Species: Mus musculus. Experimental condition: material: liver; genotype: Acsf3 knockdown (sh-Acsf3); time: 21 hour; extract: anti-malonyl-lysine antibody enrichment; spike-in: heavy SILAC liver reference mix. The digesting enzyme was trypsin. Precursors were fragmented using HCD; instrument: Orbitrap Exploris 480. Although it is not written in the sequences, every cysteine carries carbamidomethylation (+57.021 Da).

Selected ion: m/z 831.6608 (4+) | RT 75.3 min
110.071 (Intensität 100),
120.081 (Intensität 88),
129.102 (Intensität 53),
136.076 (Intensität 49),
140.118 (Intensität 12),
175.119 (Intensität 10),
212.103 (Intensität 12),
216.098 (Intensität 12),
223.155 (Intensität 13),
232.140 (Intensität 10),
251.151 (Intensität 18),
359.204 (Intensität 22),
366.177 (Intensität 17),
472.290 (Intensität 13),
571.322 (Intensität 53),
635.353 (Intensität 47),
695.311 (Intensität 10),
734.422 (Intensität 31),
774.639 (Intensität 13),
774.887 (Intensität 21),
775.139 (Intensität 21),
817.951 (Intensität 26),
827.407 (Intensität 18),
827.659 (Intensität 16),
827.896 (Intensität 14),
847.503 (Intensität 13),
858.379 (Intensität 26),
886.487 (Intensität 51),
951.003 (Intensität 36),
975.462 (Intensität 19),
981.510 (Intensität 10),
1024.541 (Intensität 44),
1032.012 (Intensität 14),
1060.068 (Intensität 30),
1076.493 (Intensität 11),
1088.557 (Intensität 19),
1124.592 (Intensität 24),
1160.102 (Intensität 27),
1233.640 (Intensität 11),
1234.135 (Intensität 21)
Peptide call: LDHNTNYFAEAFEHNGRPYSLLVYIPSR [99%]
Calculated monoisotopic mass: 3322.6160 Da | Share of listed intensity explained: 77% | Backbone bonds with an ion: 17 of 27 | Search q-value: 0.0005 | Protein's organism: Mus musculus | Precursor neutral mass: 3322.614 Da
Fragment annotation:
110.071 (Intensität 100) <Imm-H>,
120.081 (Intensität 88) <Imm-F>,
129.102 (Intensität 53) <?>,
136.076 (Intensität 49) <Imm-Y>,
140.118 (Intensität 12) <?>,
175.119 (Intensität 10) <y1+>,
212.103 (Intensität 12) <?>,
216.098 (Intensität 12) <int NT>,
223.155 (Intensität 13) <?>,
232.140 (Intensität 10) <?>,
251.151 (Intensität 18) <?>,
359.204 (Intensität 22) <y3+>,
366.177 (Intensität 17) <b3+>,
472.290 (Intensität 13) <y4+>,
571.322 (Intensität 53) <?>,
635.353 (Intensität 47) <y5+>,
695.311 (Intensität 10) <b6+>,
734.422 (Intensität 31) <y6+>,
774.639 (Intensität 13) <y26++++>,
774.887 (Intensität 21) <y26++++ 13C>,
775.139 (Intensität 21) <y26++++ 13C2>,
817.951 (Intensität 26) <y14++>,
827.407 (Intensität 18) <precursor-NH3++++>,
827.659 (Intensität 16) <precursor-NH3++++ 13C>,
827.896 (Intensität 14) <?>,
847.503 (Intensität 13) <y7+>,
858.379 (Intensität 26) <b7+>,
886.487 (Intensität 51) <y15++>,
951.003 (Intensität 36) <y16++>,
975.462 (Intensität 19) <?>,
981.510 (Intensität 10) <?>,
1024.541 (Intensität 44) <y17++>,
1032.012 (Intensität 14) <?>,
1060.068 (Intensität 30) <y18++>,
1076.493 (Intensität 11) <b9+>,
1088.557 (Intensität 19) <?>,
1124.592 (Intensität 24) <y19++>,
1160.102 (Intensität 27) <y20++>,
1233.640 (Intensität 11) <y21++>,
1234.135 (Intensität 21) <y21++ 13C>